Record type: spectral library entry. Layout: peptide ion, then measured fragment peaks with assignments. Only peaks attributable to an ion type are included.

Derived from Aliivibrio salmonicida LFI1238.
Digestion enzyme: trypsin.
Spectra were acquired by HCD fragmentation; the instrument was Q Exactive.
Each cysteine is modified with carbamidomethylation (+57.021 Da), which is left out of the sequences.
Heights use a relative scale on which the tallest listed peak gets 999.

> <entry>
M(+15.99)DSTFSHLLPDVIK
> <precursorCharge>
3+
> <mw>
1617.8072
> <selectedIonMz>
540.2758
m/z (Th)  height  assignment
120.081  999  immonium F
129.102  883  y1-H2O
130.086  642  y1-NH3
147.113  879  y1
199.071  237  b2-CH4SO
260.197  317  y2
263.069  272  b2
286.103  121  b3-CH4SO
286.176  89  y5++
312.155  488  internal PDV
326.171  89  internal LPD
338.182  103  internal SHL
359.265  246  y3
425.239  226  internal LPDV
467.789  116  y8++
468.291  117  y8++ M+1
511.304  89  y9++
571.344  654  y5
621.250  75  b6-CH4SO
684.429  351  y6
797.513  273  y7
Reliability: 0.99

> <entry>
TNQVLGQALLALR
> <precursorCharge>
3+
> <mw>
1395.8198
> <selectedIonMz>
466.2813
m/z (Th)  height  assignment
101.071  320  immonium Q
112.087  33  immonium R-NH3
143.118  24  internal LG-CO
157.133  515  internal AL-CO
158.092  93  y1-NH3
171.113  40  internal LG
175.119  484  y1
185.128  333  internal AL
185.165  47  internal VL-CO
186.087  208  internal GQ
199.071  32  b2-NH3
199.180  112  internal LL-CO
200.139  62  internal QV-CO
213.160  33  internal VL
216.098  139  b2
227.175  62  internal LL
228.134  59  internal QV
236.665  34  y4++
243.108  80  internal NQ
257.124  48  internal GQA
271.176  134  y2-NH3
288.202  129  y2
298.212  86  internal ALL
299.171  65  internal LGQ
327.129  47  b3-NH3
342.178  47  internal NQV
342.213  78  y3-NH3
344.156  254  b3
359.240  586  y3
369.250  22  internal ALLA
370.208  27  internal LGQA
415.229  38  a4
426.197  47  b4-NH3
443.224  235  b4
455.297  42  y4-NH3
472.324  999  y4
538.298  25  b5-H2O
539.280  39  b5-NH3
556.309  117  b5
585.408  422  y5
595.318  25  b6-H2O
613.332  43  b6
656.445  341  y6
724.362  32  b7-NH3
741.388  44  b7
794.412  22  b8-H2O
795.402  39  b8-NH3
812.425  58  b8
824.500  33  y8-NH3
841.523  62  y8
954.606  28  y9
Reliability: 0.99